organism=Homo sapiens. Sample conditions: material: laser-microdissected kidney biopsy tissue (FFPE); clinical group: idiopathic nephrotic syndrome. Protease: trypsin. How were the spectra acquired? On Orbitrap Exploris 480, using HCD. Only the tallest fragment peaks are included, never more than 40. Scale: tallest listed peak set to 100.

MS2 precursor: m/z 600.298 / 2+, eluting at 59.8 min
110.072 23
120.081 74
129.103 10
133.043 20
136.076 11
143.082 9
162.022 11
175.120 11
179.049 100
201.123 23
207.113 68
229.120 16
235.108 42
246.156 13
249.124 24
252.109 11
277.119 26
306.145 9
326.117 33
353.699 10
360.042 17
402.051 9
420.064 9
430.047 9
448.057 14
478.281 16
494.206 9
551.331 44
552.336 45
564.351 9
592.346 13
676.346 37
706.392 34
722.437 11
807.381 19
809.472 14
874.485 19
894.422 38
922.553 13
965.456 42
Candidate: VELLHNPAFC[+57.0215], 0.99
PTMs: carbamidomethylation on C10 | Formula: C54H82N14O15S | Calculated mass: 1198.5805 Da | Explained intensity: 41% | Bonds covered: 5 of 9 | Observed mass: 1198.581 Da | Cleavage: one end was not made by the enzyme | Stretches of unproven order: V1-E2, L3-H5, P7-A8
Fragment annotation:
m/z 179.049: y1
m/z 326.117: y2
m/z 494.206: y4
m/z 229.120: b2
m/z 592.346: b5
m/z 706.392: b6
m/z 353.699: b6 2+
m/z 874.485: b8
m/z 201.123: a2
m/z 564.351: a5
m/z 478.281: int LLHN
m/z 110.072: imm H
m/z 120.081: imm F
m/z 133.043: imm C(cam)